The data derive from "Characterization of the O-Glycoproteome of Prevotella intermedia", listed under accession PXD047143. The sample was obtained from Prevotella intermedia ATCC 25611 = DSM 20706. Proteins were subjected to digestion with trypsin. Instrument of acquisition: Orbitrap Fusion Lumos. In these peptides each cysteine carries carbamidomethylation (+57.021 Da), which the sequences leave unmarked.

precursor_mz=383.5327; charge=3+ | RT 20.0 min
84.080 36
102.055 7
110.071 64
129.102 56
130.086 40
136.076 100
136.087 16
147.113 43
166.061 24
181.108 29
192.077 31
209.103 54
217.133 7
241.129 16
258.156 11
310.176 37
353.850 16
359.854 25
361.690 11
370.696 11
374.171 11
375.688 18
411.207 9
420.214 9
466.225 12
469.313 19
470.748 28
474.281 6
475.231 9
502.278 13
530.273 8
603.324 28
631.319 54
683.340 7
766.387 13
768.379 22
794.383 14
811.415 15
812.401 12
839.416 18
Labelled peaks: y1 147.11; y2 310.18; y5 683.34; y7^2 470.75; y8^3 359.85; b2 209.10; b7 839.42; b7^2 420.21; y1-18 129.10; y1-17 130.09; y8-18^2 530.27; b7-18^2 411.21; a2 181.11; a7 811.42; int TR 258.16; int PFE 374.17; int TRPF 502.28; K-17 immonium 84.08; E immonium 102.06; H immonium 110.07; Y immonium 136.08
Putative IDs:
* AHTRPFEYK [confident]
Modifications: none | Chemical formula: C53H77N15O14 | Mass error: -1.0 ppm | Backbone bonds with an ion: 5 of 8 | Measured neutral mass: 1147.576 Da | Order not fixed by the main ion series: T3-R4, P5-E7